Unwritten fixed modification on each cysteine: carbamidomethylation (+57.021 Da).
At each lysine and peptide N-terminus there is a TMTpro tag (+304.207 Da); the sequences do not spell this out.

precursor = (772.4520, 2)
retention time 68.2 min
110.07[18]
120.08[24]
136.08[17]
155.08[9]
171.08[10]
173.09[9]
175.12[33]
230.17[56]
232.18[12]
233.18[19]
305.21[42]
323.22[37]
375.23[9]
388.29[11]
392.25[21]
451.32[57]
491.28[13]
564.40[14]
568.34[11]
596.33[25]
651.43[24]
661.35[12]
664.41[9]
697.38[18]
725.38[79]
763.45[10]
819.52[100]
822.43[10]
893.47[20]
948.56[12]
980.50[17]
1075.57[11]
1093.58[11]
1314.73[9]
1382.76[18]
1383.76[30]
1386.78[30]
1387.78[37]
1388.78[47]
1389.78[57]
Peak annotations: 120.08 is Imm-F | 305.21 is whole tag | 392.25 is b1 | 451.32 is y1 | 564.40 is y2 | 568.34 is a3 | 596.33 is b3 | 651.43 is y3 | 697.38 is a4 | 725.38 is b4 | 763.45 is parent-H2O^2 | 819.52 is y5 | 822.43 is b5 | 893.47 is b6 | 948.56 is y6 | 980.50 is b7 | 1075.57 is b8-H2O | 1093.58 is b8
Sequences that fit:
- SGFEPASLK	secure, 99%
Mods: only the fixed ones
Theoretical neutral mass: 1542.8903 Da
Mass error: -0.5 ppm
Share of listed intensity explained: 50%
Bond coverage: 7 of 8
Observed mass: 1542.889 Da
Order not shown by the fragments: G2-F3

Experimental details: Organism: Homo sapiens. Digestion enzyme: trypsin. Peptides were fragmented with HCD and the spectra were recorded on Orbitrap Exploris 480.